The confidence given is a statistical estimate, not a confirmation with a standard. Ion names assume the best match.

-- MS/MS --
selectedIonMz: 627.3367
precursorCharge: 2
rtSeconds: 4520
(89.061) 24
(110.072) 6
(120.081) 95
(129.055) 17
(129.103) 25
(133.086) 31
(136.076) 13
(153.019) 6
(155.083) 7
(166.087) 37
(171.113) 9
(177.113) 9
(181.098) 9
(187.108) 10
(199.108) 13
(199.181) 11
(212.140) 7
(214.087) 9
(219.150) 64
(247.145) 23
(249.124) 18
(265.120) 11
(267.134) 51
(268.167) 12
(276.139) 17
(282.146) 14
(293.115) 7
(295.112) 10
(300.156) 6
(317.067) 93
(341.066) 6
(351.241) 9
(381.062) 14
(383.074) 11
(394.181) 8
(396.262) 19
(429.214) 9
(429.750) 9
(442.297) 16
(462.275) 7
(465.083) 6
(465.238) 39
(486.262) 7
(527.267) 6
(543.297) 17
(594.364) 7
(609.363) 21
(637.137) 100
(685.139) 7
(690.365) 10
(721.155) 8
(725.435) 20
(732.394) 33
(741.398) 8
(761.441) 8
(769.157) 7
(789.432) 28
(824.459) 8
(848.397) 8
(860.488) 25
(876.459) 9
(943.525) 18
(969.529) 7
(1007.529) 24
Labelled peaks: y1 +F at 166.087; y2 +T at 267.134; y4 +PT at 465.238; y7 +PGL at 732.394; y8 +K at 860.488; y9 +M[Oxidation] at 1007.529; b2 +VF at 247.145; b3 +M[Oxidation] at 394.181; b7 at 789.432; y2-H2O at 249.124; y9-CH4SO at 943.525; b7-CH4SO at 725.435; b9-H2O at 969.529; a2 at 219.150; a7 at 761.441; int PGL at 268.167; int PTT-H2O at 282.146; int PTT at 300.156; int KPGL at 396.262; immonium F at 120.081
Peptide: VFM[Oxidation]KPGLPTTF [secure]
PTMs: oxidation on M3 | Chemical formula: C60H92N12O15S | Calculated monoisotopic mass: 1252.6526 Da | Error: +5.0 ppm | Intensity explained: 46% | Bonds covered: 6 of 10 | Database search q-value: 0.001 | Order taken from the database: V1-F2, P5-L7, P8-T9

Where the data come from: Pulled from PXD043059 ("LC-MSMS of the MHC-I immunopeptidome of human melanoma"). Organism: Homo sapiens. Experimental condition: extract: MHC class I immunoprecipitated peptides. Which protease was used? None; the peptides were measured undigested. Spectrometer: orbitrap.